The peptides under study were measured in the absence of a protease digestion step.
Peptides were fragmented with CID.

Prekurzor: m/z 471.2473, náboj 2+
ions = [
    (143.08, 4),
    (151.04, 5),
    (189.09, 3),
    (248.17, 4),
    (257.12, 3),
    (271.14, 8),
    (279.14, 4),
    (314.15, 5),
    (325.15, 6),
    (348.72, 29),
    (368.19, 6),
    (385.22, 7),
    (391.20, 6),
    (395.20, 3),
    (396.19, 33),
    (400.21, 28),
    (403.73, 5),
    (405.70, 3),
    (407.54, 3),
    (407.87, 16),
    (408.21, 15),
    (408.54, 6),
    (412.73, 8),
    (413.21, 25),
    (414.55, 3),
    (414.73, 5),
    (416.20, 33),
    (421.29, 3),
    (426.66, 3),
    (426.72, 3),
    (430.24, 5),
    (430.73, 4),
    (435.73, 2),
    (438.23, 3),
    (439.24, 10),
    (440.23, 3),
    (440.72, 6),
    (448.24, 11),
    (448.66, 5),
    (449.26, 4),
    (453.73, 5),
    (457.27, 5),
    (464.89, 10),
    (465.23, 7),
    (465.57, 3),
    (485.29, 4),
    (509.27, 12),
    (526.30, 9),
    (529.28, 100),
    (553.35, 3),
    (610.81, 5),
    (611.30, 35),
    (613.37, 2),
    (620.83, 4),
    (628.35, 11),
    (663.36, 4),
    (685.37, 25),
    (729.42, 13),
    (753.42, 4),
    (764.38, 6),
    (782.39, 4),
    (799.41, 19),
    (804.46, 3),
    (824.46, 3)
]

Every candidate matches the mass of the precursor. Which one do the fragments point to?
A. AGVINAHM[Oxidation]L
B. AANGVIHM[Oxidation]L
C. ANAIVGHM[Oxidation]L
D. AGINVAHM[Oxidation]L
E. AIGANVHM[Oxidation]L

Answer: B
Ion matches (b and y): 6 for A, 15 for B, 8 for C, 6 for D and 6 for E.

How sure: 0.99
Labelled peaks:
143.08 b2
257.12 b3
271.14 int. NGV
279.14 y2
314.15 b4
385.22 a5
395.20 b5-H2O
396.19 b5-NH3
400.21 y7^2
403.73 y8-CH4SO^2
405.70 b8^2
413.21 b5
416.20 y3
435.73 y8^2
439.24 prec-CH4SO^2
509.27 b6-NH3
526.30 b6
529.28 y4
628.35 y5
663.36 b7
685.37 y6
782.39 y7-NH3
799.41 y7